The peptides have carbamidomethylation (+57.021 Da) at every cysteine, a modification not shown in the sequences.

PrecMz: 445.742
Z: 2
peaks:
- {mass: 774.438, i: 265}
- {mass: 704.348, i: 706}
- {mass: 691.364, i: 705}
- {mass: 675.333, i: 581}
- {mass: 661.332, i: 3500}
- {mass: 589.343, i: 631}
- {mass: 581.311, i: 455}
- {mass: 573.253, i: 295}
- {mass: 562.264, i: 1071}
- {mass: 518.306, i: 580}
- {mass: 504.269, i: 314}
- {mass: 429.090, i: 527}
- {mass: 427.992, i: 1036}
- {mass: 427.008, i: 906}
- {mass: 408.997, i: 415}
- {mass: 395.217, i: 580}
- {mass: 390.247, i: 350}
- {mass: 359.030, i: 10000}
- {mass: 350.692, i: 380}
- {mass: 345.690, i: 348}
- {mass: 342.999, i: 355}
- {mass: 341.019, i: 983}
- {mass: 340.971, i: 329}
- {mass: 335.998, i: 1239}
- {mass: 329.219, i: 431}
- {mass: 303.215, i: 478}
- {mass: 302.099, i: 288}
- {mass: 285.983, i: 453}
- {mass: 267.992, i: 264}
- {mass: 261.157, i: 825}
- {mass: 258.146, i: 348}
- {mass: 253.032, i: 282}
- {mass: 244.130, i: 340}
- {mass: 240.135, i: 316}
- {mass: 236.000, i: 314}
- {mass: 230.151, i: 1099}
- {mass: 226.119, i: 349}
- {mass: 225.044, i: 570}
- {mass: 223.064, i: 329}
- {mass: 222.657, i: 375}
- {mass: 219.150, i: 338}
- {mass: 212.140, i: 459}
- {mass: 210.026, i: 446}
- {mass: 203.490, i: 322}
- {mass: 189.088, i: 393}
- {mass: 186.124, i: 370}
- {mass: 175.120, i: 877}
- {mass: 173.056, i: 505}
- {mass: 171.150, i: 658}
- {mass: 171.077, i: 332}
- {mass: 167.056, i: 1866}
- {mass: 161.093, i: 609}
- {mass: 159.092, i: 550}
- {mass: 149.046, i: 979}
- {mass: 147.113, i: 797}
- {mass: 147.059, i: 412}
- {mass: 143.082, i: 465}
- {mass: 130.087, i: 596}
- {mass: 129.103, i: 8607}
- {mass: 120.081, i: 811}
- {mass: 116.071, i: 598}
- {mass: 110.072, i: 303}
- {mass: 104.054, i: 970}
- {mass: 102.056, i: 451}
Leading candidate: TKVDWNK
Estimated confidence: 0.98
Mods: none
Elemental formula: C40H63N11O12
Calculated monoisotopic mass: 889.4658 Da
Explained intensity: 33%
Backbone bonds with an ion: 5 of 6
Protein match: F-actin-capping protein subunit alpha-1 (CAPZA1, A4FUA8)
Protein positions: 267-273
Species: Bos taurus
Neutral mass: 889.469 Da
Assignments: 147.113: y1, 261.157: y2, 562.264: y4, 661.332: y5, 395.217: y6²⁺, 230.151: b2, 329.219: b3, 129.103: y1-H2O, 130.087: y1-NH3, 244.130: y2-NH3, 212.140: b2-H2O, 159.092: imm. W

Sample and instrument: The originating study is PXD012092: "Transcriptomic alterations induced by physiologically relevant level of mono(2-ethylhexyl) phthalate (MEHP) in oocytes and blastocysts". The biological material was derived from Bos taurus. Experimental condition: material: in vitro matured oocytes (pool of 200). Peptides were produced with trypsin as the protease. The spectra were recorded on Q Exactive.